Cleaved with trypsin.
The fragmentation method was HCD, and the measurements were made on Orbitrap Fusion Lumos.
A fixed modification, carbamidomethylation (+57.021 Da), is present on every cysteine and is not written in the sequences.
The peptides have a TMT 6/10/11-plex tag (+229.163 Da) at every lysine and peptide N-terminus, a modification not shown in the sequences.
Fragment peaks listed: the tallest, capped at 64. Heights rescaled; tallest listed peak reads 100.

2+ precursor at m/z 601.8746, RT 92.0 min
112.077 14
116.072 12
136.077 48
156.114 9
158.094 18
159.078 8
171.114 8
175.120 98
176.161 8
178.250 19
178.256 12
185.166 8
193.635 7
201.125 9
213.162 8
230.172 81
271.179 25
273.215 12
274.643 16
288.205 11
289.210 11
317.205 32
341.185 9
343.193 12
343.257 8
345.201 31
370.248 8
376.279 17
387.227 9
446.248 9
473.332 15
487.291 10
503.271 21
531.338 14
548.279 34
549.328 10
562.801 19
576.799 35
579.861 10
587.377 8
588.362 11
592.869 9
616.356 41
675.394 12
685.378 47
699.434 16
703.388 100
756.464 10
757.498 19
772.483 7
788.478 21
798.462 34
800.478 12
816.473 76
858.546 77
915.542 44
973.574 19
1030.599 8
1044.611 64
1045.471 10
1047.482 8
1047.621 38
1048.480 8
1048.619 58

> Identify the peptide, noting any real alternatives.
DTGLSLVLR
Chance of being right: 0.99

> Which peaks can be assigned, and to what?
y1-NH3 158.09; int. TG 159.08; int. GL 171.11; y1 175.12; int. LV-CO 185.17; int. LS 201.13; int. LV 213.16; intact tag 230.17; y2-NH3 271.18; y2 288.21; a1 317.21; b1 345.20; y3-NH3 370.25; b2 446.25; b3 503.27; a4 588.36; p-H2O^2+ 592.87; b4 616.36; a5 675.39; b5-H2O 685.38; b5 703.39; y7 757.50; a6 788.48; b6-H2O 798.46; b6 816.47; y8 858.55; b7 915.54

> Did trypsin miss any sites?
There are none.